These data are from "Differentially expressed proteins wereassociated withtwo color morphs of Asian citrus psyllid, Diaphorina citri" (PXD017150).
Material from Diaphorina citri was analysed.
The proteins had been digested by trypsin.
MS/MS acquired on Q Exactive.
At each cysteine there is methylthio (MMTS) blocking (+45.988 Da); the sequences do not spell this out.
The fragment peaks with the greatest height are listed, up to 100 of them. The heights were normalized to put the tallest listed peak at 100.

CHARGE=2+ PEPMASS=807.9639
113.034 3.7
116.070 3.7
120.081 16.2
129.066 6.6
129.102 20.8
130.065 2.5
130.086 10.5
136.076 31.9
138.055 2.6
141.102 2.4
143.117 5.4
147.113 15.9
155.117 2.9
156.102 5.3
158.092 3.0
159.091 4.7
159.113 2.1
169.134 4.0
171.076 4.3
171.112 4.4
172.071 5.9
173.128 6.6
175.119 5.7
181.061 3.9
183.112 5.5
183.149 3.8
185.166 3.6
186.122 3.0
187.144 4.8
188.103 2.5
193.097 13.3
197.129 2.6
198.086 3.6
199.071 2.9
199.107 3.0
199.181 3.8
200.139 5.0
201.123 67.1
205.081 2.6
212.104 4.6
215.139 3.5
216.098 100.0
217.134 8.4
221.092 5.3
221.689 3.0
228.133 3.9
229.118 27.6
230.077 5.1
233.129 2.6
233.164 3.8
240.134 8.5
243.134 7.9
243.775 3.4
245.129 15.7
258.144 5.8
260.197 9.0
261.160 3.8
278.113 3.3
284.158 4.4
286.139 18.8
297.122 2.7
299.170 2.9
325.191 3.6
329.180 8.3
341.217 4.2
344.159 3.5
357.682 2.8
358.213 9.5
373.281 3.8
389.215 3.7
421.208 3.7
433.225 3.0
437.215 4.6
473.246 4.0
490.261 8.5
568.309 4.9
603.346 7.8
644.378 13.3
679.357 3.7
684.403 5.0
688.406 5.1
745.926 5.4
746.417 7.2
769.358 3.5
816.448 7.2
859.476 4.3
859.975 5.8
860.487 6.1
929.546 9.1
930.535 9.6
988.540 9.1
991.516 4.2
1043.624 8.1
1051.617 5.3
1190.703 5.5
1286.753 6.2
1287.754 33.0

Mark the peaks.
147.113: y1, 389.215: y3, 490.261: y4, 603.346: y5, 816.448: y7, 929.546: y8, 1286.753: y11, 216.098: b2, 329.180: b3, 129.102: y1-H2O, 130.086: y1-NH3, 258.144: y2-NH3, 684.403: y6-H2O, 198.086: b2-H2O, 199.071: b2-NH3, 188.103: a2, 341.217: internal LLN, 344.159: internal TNQ, 358.213: internal IPF, 120.081: imm(F)

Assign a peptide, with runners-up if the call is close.
TNIPFLLNVLTNQK
ID confidence: 99%
Alternatives: none close

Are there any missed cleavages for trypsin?
It has none.

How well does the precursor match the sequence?
The calculated m/z comes out at 807.9643, for an error of -0.5 ppm.

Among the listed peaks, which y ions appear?
y1, y3, y4, y5, y7, y8 and y11.

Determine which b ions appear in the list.
b2 and b3.